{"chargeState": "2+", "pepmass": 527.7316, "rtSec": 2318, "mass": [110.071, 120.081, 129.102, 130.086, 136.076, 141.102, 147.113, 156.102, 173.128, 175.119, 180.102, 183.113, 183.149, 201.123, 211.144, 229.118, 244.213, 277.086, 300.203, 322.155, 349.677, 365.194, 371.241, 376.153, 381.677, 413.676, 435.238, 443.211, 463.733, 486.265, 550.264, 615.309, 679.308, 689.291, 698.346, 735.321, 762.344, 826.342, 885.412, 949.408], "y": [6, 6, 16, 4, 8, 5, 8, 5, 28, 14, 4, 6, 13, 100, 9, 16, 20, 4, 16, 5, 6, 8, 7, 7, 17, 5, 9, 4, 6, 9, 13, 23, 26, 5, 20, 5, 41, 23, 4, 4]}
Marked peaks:
* 175.119 = y1
* 322.155 = y2
* 435.238 = y3
* 550.264 = y4
* 679.308 = y5
* 826.342 = y6
* 413.676 = y6++
* 229.118 = b2
* 376.153 = b3
* 371.241 = y3-CH4SO
* 486.265 = y4-CH4SO
* 615.309 = y5-CH4SO
* 762.344 = y6-CH4SO
* 381.677 = y6-CH4SO++
* 201.123 = a2
* 277.086 = int(M(+15.99)E)
Plausible peptides:
* DIM(+15.99)EDIM(+15.99)R (secure, 99%)
Molecular formula: C41H71N11O17S2 | Error: +1.5 ppm | Cleavages seen: 6 of 7 | Observed mass: 1053.449 Da | Order taken from the database: D1-I2

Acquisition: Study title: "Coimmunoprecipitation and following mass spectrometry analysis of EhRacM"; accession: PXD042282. Source species: Entamoeba histolytica HM-1:IMSS. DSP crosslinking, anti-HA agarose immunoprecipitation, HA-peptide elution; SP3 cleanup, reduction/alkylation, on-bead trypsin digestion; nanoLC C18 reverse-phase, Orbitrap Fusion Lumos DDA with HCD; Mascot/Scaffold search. Experimental condition: strain: HM-1:IMSS; material: trophozoites; genotype: HA-EhRacM overexpression; treatment: DSP crosslinking; medium: BIS medium; extract: anti-HA co-immunoprecipitation eluate. The protein sample was treated with trypsin for digestion. Spectrometer: Orbitrap Fusion Lumos.